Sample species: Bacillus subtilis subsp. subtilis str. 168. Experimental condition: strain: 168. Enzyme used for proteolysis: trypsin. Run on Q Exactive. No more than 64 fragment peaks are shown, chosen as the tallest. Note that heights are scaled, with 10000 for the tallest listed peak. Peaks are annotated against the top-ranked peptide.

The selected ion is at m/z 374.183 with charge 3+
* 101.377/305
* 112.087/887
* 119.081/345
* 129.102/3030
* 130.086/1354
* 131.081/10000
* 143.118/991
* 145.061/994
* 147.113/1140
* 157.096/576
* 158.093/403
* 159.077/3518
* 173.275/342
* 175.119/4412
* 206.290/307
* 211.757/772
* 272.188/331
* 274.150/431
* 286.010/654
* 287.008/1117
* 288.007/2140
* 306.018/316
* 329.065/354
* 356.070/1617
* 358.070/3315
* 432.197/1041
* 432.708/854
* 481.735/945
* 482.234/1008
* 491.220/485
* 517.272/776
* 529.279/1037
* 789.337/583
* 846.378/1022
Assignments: 175.119 y1+ +R | 274.150 y4++ +RSE | 432.197 y8++ | 481.735 y9++ +V | 159.077 b2+ +SA | 158.093 y1-NH3+ | 529.279 y4-H2O+ | 789.337 y7-NH3+ | 846.378 y8-NH3+ | 131.081 a2+ | 129.102 int VG-CO | 145.061 int GS | 157.096 int VG | 112.087 immonium R-NH3 | 482.234 y9++ iso1
Suggested sequence: SAVGSGDRSER
Confidence: 0.90
Calculated monoisotopic mass: 1119.5269 Da
Explained intensity: 63%
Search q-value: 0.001
From protein: Peptide chain release factor 1 (prfA, P45872)
Residues: 294-304
Order not fixed by the main ion series: S1-A2, G4-D7, R8-E10